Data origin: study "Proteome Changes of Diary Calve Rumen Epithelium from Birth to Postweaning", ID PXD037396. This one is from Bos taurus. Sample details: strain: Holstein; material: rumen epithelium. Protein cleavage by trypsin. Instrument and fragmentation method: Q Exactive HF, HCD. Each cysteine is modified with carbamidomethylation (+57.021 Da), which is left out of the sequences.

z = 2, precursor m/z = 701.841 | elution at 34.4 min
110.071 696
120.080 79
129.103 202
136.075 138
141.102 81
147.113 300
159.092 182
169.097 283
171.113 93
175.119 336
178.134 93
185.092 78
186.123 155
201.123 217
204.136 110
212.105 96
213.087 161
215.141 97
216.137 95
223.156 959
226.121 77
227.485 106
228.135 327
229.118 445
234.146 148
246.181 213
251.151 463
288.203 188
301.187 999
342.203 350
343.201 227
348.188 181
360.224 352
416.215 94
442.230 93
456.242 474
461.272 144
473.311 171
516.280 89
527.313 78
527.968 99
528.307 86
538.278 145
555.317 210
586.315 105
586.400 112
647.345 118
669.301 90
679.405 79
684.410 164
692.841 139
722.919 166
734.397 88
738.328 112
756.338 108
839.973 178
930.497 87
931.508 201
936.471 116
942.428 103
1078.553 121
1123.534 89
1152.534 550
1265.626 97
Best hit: HISEAMSWLNSK (very high, 99%)
Mods: none
Calculated mass: 1401.6711 Da
Explained intensity: 38%
Residues whose order the peaks leave open: S3-E4, A5-M6
Annotation:
110.071 696 immonium H
120.080 79 unknown
129.103 202 y1-H2O
136.075 138 unknown
141.102 81 unknown
147.113 300 y1
159.092 182 immonium W
169.097 283 unknown
171.113 93 unknown
175.119 336 unknown
178.134 93 unknown
185.092 78 unknown
186.123 155 unknown
201.123 217 unknown
204.136 110 unknown
212.105 96 unknown
213.087 161 unknown
215.141 97 unknown
216.137 95 y2-H2O
223.156 959 a2
226.121 77 unknown
227.485 106 unknown
228.135 327 unknown
229.118 445 unknown
234.146 148 y2
246.181 213 unknown
251.151 463 b2
288.203 188 unknown
301.187 999 unknown
342.203 350 unknown
343.201 227 unknown
348.188 181 y3
360.224 352 unknown
416.215 94 unknown
442.230 93 unknown
456.242 474 unknown
461.272 144 y4
473.311 171 unknown
516.280 89 unknown
527.313 78 unknown
527.968 99 unknown
528.307 86 unknown
538.278 145 unknown
555.317 210 unknown
586.315 105 unknown
586.400 112 unknown
647.345 118 y5
669.301 90 b6
679.405 79 unknown
684.410 164 unknown
692.841 139 precursor-H2O²⁺
722.919 166 unknown
734.397 88 y6
738.328 112 b7-H2O
756.338 108 b7
839.973 178 unknown
930.497 87 unknown
931.508 201 unknown
936.471 116 y8
942.428 103 b8
1078.553 121 unknown
1123.534 89 unknown
1152.534 550 y10
1265.626 97 y11